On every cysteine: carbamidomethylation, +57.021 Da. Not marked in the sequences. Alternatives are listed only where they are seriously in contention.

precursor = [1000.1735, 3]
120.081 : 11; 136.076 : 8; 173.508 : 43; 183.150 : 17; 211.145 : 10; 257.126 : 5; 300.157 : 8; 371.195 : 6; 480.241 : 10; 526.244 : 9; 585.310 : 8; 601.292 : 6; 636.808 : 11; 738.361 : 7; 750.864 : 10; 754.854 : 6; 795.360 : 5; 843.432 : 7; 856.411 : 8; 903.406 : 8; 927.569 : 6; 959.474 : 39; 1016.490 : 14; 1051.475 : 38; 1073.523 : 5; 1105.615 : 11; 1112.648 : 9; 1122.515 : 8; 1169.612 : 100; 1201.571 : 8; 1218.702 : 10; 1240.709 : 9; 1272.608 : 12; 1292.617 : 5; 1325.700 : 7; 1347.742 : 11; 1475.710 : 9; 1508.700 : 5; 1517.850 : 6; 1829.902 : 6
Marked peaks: 959.474 (y9); 480.241 (y9^2); 1169.612 (y11); 585.310 (y11^2); 1325.700 (y13); 903.406 (b7); 1016.490 (b8); 1201.571 (b11); 601.292 (b11^2); 1272.608 (b12); 636.808 (b12^2); 750.864 (b14^2); 856.411 (b17-18^2); 183.150 (int. PL-28); 211.145 (int. PL); 257.126 (int. GGAA); 300.157 (int. AID); 371.195 (int. AAID); 120.081 (immonium F)
Sequence: FDFENHLIGGAAIDATGVPLPDEALEASK with an M+1 precursor [fairly high]
Theoretical neutral mass: 2996.4767 Da
Intensity explained: 57%
Cleavages seen: 8 of 28
Order not fixed by the main ion series: F1-L7, G9-A11, I13-D14, A15-T16, G17-V18, P19-L20, P21-K29

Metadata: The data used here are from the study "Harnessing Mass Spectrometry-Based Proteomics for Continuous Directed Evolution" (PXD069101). Species: Saccharomyces cerevisiae. Sample details: method: nano C18 LC, Orbitrap Fusion DDA, label-free. Protease used: trypsin. Acquired with HCD fragmentation.